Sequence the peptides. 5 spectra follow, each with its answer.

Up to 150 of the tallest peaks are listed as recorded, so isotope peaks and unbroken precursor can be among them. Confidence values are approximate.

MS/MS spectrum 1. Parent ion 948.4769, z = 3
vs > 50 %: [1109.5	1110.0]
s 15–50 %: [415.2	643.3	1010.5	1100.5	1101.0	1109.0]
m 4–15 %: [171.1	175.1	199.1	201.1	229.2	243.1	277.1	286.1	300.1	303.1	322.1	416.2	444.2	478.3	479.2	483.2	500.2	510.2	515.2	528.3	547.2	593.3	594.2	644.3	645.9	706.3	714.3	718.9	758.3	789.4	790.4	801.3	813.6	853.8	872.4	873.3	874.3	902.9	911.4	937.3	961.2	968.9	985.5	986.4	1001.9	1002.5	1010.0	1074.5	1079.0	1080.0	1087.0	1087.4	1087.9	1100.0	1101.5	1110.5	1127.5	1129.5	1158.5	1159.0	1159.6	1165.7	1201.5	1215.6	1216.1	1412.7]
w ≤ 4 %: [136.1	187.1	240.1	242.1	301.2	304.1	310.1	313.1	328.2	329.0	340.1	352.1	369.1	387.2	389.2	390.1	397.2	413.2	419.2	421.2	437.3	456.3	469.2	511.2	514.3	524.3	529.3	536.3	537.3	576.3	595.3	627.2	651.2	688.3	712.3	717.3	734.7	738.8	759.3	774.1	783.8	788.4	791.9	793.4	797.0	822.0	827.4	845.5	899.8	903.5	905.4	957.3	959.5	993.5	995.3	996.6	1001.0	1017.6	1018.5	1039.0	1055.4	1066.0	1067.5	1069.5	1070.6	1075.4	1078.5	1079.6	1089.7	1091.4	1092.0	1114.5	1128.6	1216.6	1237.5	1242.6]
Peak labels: y1 +R = 175.1, y2 +F = 322.1, y3 +R = 478.3, y4 +D = 593.3, y18^2 = 1010.5, y20^2 +PT = 1109.5, y21^2 +V = 1159.0, b2 +DL = 229.2, b3 +G = 286.1, b4 +E = 415.2, b5 +L = 528.3, b6 +V = 627.2, y9-18 = 1074.5, b4-18 = 397.2, b5-18 = 510.2, b7-18 = 706.3, a2 = 201.1, y20-17^2 or y20-18^2 = 1100.5, b4 13C = 416.2, b5 13C = 529.3, y4 13C = 594.2, y9-18 13C = 1075.4
Shortlist:
  DLGELVPTPTNETGNNVGLLTDDRFR, 0.99
Molecular formula: C121H195N35O44
Precursor mass error: -0.3 ppm

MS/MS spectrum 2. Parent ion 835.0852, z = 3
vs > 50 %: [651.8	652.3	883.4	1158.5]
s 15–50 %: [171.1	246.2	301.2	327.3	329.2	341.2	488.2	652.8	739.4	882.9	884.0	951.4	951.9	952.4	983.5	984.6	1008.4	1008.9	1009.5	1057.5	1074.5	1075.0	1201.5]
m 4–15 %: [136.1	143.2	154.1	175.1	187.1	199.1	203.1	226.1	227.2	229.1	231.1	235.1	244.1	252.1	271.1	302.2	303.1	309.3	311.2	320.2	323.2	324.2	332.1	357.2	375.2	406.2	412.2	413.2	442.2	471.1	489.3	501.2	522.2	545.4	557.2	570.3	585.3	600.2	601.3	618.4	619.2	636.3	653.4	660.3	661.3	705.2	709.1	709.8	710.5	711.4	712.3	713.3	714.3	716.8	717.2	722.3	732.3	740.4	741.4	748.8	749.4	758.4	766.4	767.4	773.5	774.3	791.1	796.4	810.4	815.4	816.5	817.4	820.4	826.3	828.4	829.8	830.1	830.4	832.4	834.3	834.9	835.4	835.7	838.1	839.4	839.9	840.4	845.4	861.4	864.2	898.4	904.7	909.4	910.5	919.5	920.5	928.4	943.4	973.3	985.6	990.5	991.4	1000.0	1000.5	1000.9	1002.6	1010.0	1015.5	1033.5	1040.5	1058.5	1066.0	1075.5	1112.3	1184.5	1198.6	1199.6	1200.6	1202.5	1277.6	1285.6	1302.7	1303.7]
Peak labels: y1 +R = 175.1, y2 +A = 246.2, y3 +E = 375.2, y6 +GDI = 660.3, y7 +I = 773.5, y9 +PL = 983.5, y11 +YR = 1302.7, y11^2 = 652.3, y14^2 +FLD = 839.4, y15^2 +S = 883.4, y16^2 +H = 951.9, y18^2 +MN = 1074.5, b2 +GE = 187.1, b3 +G = 244.1, b4 +I = 357.2, b7 +MNH = 739.4, b8 +S = 826.3, b9 +F = 973.3, b11 +LD = 1201.5, b3-18 = 226.1, a4 = 329.2, y4 or b5 = 488.2, b18^2 or y17^2 = 1008.4, imm(Y) = 136.1, b7 13C = 740.4, y7 13C = 774.3, y9 13C = 984.6, b11 13C = 1202.5, y11 13C = 1303.7
Shortlist:
  GEGIMNHSFLDYRPLIGDIEAR, 0.99
Molecular formula: C110H171N31O34S
Precursor mass error: +0.5 ppm

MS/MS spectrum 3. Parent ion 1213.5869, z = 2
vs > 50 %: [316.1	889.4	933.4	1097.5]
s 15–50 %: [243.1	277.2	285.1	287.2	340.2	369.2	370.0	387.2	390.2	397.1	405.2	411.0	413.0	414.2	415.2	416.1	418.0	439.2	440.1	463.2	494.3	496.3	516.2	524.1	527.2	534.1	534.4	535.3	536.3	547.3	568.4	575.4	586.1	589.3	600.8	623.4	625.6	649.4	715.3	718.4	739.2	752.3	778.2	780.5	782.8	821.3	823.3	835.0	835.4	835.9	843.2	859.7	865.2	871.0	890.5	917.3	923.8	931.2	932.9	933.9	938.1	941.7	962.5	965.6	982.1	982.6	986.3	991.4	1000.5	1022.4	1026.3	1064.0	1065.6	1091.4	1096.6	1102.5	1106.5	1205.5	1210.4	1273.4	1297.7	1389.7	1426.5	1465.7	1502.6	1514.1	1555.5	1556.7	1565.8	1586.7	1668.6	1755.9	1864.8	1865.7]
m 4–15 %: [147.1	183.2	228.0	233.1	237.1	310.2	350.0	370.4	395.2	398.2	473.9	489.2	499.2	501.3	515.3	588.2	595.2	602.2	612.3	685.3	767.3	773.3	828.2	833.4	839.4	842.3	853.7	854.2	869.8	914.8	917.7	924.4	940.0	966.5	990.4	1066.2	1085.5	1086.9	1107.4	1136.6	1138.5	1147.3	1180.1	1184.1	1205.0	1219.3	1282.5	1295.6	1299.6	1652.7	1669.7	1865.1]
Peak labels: y5 = 623.4, y6 +E = 752.3, y7 +H = 889.4, y8 +H = 1026.3, y9 +A = 1097.5, y10 +L = 1210.4, y11 +S = 1297.7, y11^2 = 649.4, y12 +E = 1426.5, y13 +E = 1555.5, y14 +L = 1668.6, y16 +PV = 1864.8, y16^2 = 933.4, b3 +EAD = 316.1, b9 = 1000.5, b4-18 = 397.1, b9-18 = 982.6, a4 = 387.2, a5 = 534.1, y7 13C = 890.5, y13 13C = 1556.7, y14 13C = 1669.7
Shortlist:
  EADVFPVLEESLAHHEGEYVR, 0.99
Molecular formula: C108H160N28O36
Precursor mass error: +1.7 ppm

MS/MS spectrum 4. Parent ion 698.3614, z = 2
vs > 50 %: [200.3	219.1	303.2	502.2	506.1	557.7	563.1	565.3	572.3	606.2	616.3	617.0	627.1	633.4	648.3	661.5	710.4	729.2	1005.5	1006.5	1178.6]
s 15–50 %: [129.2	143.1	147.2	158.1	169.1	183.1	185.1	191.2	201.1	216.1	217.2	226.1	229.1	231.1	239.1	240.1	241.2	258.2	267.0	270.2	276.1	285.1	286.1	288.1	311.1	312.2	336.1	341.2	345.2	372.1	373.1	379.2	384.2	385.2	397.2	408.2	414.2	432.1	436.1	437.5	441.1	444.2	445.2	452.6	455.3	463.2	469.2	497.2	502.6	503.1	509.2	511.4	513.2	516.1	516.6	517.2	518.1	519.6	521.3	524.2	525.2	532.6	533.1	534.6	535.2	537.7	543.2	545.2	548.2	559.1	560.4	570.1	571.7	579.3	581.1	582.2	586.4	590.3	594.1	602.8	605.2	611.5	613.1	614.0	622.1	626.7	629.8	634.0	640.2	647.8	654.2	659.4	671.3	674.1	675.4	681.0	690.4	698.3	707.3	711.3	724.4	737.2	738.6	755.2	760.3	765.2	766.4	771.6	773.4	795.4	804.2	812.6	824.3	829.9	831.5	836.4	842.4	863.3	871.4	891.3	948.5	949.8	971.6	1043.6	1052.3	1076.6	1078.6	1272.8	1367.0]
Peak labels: y1 +K = 147.2, y4 +NTT = 463.2, y6 +LG = 633.4, y9 +TTL = 948.5, y10 +G = 1005.5, y11 +A = 1076.6, b2 +M[Oxidation]A = 219.1, y2-17 = 231.1, y4-18 = 445.2, a2 = 191.2, y10 13C = 1006.5
Shortlist:
  M[Oxidation]ATAGTTLLGNTTK, 0.90
Molecular formula: C57H102N16O22S
Precursor mass error: +0.5 ppm

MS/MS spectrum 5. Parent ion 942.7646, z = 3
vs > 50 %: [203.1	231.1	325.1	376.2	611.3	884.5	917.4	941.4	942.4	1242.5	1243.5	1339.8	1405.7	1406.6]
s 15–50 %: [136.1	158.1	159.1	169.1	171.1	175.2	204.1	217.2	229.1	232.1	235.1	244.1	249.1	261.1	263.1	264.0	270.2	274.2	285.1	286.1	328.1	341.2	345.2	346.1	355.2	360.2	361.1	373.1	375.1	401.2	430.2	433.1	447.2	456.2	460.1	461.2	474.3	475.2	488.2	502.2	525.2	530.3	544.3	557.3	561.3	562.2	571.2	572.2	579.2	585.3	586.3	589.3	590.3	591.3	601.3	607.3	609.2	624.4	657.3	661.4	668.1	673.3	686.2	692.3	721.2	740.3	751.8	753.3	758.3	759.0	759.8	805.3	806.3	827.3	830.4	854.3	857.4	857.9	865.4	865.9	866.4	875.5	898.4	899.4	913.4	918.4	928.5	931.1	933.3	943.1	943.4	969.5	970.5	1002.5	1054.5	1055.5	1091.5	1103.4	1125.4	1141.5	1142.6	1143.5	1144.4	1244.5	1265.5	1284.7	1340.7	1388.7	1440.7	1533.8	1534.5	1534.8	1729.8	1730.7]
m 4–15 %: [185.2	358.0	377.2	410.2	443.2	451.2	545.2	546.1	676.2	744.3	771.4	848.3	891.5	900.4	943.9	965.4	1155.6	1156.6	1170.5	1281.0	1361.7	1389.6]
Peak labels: y1 +R = 175.2, y2 +V = 274.2, y3 +A = 345.2, y4 +E = 474.3, y5 +H = 611.3, y6 +E = 740.3, y7 +N = 854.3, y9 +IS = 1054.5, y10 +S = 1141.5, y11 +T = 1242.5, y12 +Y = 1405.7, y13 +Q = 1533.8, y15 +PV = 1729.8, y15^2 = 865.9, y16^2 +M = 931.1, b2 +MV = 231.1, b3 +E = 360.2, y3-17 = 328.1, a2 = 203.1, a11 = 1265.5, imm(Y) = 136.1, imm(W) = 159.1, y10 13C = 1142.6, y11 13C = 1243.5, y12 13C = 1406.6
Shortlist:
  MVEFSGWEMPVQYTSISNEHEAVR, 0.99
Molecular formula: C124H184N32O40S2
Precursor mass error: -2.5 ppm

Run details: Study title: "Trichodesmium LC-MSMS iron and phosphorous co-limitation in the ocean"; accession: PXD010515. Taxonomy: Trichodesmium erythraeum IMS101. The sample: strain: IMS101. Protease: trypsin. The peptides were measured on Orbitrap Fusion. Fragment masses are of low resolution, good to about 0.5 m/z.